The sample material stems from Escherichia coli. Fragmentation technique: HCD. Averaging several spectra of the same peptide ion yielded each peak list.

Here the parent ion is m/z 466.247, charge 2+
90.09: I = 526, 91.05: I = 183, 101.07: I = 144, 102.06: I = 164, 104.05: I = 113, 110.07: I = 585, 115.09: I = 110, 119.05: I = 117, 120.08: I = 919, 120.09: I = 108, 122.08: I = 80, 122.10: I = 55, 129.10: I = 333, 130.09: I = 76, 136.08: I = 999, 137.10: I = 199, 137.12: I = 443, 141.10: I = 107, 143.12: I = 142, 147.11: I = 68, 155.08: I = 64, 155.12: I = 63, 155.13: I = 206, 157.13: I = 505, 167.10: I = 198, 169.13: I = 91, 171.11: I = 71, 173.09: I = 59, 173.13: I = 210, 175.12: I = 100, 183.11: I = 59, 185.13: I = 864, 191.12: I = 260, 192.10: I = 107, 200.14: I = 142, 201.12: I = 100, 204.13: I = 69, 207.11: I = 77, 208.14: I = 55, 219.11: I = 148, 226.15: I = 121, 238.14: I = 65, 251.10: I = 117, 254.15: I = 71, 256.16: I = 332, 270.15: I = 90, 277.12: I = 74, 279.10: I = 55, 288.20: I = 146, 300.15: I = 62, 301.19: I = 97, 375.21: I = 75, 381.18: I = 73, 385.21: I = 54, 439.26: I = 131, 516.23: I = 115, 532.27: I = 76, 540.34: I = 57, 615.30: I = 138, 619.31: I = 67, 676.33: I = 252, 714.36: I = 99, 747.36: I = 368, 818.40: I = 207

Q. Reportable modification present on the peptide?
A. Yes, it is modified: a heavy SILAC label on R9.

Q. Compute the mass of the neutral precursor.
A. Result 930.479 Da; calc: (m/z − 1.00728) × 2.

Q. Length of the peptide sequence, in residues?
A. Length: 9 residues.

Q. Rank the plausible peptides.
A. LAAGSFEAR(+10) 99%

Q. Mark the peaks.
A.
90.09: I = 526 ?, 91.05: I = 183 ?, 101.07: I = 144 ?, 102.06: I = 164 Imm-E, 104.05: I = 113 ?, 110.07: I = 585 ?, 115.09: I = 110 ?, 119.05: I = 117 ?, 120.08: I = 919 Imm-F, 120.09: I = 108 ?, 122.08: I = 80 ?, 122.10: I = 55 ?, 129.10: I = 333 ?, 130.09: I = 76 ?, 136.08: I = 999 ?, 137.10: I = 199 ?, 137.12: I = 443 ?, 141.10: I = 107 ?, 143.12: I = 142 ?, 147.11: I = 68 ?, 155.08: I = 64 ?, 155.12: I = 63 ?, 155.13: I = 206 ?, 157.13: I = 505 a(2), 167.10: I = 198 ?, 169.13: I = 91 ?, 171.11: I = 71 ?, 173.09: I = 59 ?, 173.13: I = 210 ?, 175.12: I = 100 ?, 183.11: I = 59 ?, 185.13: I = 864 b(2), 191.12: I = 260 ?, 192.10: I = 107 ?, 200.14: I = 142 ?, 201.12: I = 100 ?, 204.13: I = 69 ?, 207.11: I = 77 ?, 208.14: I = 55 ?, 219.11: I = 148 ?, 226.15: I = 121 ?, 238.14: I = 65 ?, 251.10: I = 117 ?, 254.15: I = 71 ?, 256.16: I = 332 b(3), 270.15: I = 90 ?, 277.12: I = 74 ?, 279.10: I = 55 ?, 288.20: I = 146 ?, 300.15: I = 62 ?, 301.19: I = 97 ?, 375.21: I = 75 ?, 381.18: I = 73 ?, 385.21: I = 54 y(3), 439.26: I = 131 ?, 516.23: I = 115 ?, 532.27: I = 76 y(4), 540.34: I = 57 ?, 615.30: I = 138 ?, 619.31: I = 67 y(5), 676.33: I = 252 b(7), 714.36: I = 99 ?, 747.36: I = 368 b(8), 818.40: I = 207 y(8)

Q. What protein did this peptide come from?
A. D-3-phosphoglycerate dehydrogenase (serA, P0A9T0), residues 142 to 150.

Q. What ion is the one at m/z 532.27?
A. m/z 532.27 is due to y(4), that is, the last 4 residues (FEAR), charge 1+.